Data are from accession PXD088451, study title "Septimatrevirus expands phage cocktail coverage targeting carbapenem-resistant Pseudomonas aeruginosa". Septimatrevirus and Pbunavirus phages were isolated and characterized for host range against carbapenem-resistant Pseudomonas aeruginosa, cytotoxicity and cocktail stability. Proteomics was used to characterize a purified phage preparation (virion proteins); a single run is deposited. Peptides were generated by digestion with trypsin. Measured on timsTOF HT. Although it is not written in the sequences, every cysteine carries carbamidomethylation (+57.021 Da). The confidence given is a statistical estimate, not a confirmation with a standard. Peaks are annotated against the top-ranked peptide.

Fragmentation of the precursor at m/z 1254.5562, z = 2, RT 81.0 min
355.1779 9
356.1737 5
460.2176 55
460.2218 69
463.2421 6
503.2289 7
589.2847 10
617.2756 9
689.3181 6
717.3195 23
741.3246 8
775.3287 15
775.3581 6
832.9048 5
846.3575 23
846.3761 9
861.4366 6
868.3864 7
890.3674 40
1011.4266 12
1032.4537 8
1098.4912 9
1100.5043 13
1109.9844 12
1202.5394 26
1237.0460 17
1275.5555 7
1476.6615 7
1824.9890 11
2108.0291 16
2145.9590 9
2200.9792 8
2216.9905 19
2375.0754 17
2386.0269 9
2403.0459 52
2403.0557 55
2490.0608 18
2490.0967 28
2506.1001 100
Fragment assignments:
ion	m/z
internal PAW	355.18
y4	460.22
b5	503.23
b6	617.28
y6	717.32
b8	775.33
y7	846.36
b9	890.37
y8	1032.45
b11	1100.50
b15	1476.66
b20	2145.96
b21	2216.99
a22	2375.08
b22-NH3	2386.03
b22	2403.06
Shortlist:
1. SMVNANASDPLSSTTWEEQPAWS (secure, 99%)
Mods: none | Monoisotopic mass: 2507.0911 Da | Precursor error: +2.7 ppm | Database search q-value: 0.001 | Source protein: Tail fiber protein (A0A6M4B7C7) | Position in protein: 131-153 | Measured neutral mass: 2507.098 Da | Specificity: one end was not made by the enzyme